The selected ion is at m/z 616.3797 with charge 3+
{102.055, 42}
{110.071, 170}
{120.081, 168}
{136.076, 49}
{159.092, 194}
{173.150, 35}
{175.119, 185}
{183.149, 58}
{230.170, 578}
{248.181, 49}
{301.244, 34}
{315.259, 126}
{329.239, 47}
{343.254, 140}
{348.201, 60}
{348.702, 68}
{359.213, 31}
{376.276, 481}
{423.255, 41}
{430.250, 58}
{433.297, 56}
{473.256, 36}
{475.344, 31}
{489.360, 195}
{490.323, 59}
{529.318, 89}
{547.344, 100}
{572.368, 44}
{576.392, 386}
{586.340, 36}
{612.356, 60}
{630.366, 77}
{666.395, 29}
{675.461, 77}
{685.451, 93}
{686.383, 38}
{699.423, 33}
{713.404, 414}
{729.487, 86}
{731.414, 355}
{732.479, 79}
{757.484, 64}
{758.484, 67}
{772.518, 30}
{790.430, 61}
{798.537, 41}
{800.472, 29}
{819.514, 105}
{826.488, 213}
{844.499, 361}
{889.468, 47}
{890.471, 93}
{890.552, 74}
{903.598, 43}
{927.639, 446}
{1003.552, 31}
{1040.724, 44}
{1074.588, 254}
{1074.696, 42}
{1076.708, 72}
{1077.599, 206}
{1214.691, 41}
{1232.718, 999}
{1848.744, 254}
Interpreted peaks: 376.28 is y1 +K(tmt), 489.36 is y2 +I, 576.39 is y3 +S, 675.46 is y4 +V, 732.48 is y5 +G, 819.51 is y6 +S, 890.55 is y7 +A, 359.21 is b1 +(tmt)-E, 430.25 is b2 +A, 529.32 is b3 +V, 630.37 is b4 +T, 731.41 is b5 +T, 844.50 is b6 +L, 612.36 is b4-H2O, 713.40 is b5-H2O, 826.49 is b6-H2O, 102.06 is imm. E, 230.17 is whole tag
Best candidate: (tmt)-EAVTTLIASGVSIK(tmt), near certain
Mods: a TMT 6/10/11-plex tag on the N-terminus and a TMT 6/10/11-plex tag on K14
Calculated mass: 1846.1181 Da
Bonds covered: 13 of 13
Species: Homo sapiens
Observed mass: 1846.117 Da
Stretches of unproven order: none

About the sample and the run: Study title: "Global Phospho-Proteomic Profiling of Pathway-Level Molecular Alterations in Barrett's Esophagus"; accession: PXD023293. Organism: Homo sapiens. Sample details: material: esophageal biopsy; multiplexed: Barrett's esophagus, paired adjacent normal and non-Barrett's control biopsies. Protease: trypsin. Acquisition was done on Q Exactive HF-X. Fragment peaks have been charge-reduced to 1+ wherever their charge could be determined.